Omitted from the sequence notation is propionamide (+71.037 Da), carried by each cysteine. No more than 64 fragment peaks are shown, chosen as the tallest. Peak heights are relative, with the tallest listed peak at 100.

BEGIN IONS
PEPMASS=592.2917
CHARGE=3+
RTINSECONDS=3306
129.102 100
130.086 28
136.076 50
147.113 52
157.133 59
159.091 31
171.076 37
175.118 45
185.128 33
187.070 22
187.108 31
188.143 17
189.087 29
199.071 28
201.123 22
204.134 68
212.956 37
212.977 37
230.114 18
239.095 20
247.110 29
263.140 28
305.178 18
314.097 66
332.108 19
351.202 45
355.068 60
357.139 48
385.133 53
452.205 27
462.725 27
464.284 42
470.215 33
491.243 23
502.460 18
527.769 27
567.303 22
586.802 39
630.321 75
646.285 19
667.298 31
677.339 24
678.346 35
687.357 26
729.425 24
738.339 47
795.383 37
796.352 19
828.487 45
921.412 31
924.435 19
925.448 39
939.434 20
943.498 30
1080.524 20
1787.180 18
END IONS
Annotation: y1-H2O 129.102; y1-NH3 130.086; y1 147.113; y2-NH3 187.108; a2 189.087; b2-H2O 199.071; y2 204.134; b3-H2O 314.097; b3 332.108; y3 351.202; b4-H2O 385.133; y4 464.284; y9-NH3²⁺ 527.769; y10²⁺ 586.802; y11²⁺ 630.321; y12-NH3²⁺ 678.346; y8 943.498
Peptide: ESDAISTQDQHVLFGK (confidence 99%)
Modifications: none
Formula: C76H119N21O28
Monoisotopic mass: 1773.8533 Da
Share of listed intensity explained: 39%
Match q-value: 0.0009
Taxon: Bos taurus
Observed mass: 1773.853 Da

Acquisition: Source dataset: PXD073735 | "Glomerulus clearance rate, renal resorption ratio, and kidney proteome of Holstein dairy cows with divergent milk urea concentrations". Sample: Bos taurus. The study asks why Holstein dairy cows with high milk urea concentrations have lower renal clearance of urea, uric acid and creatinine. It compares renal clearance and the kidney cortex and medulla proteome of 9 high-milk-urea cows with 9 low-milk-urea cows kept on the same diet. Recorded for this sample: strain: German Holstein; material: kidney cortex and medulla; medium: total mixed ration, 15% crude protein. Proteins were digested with trypsin. Instrument used: Q Exactive HF.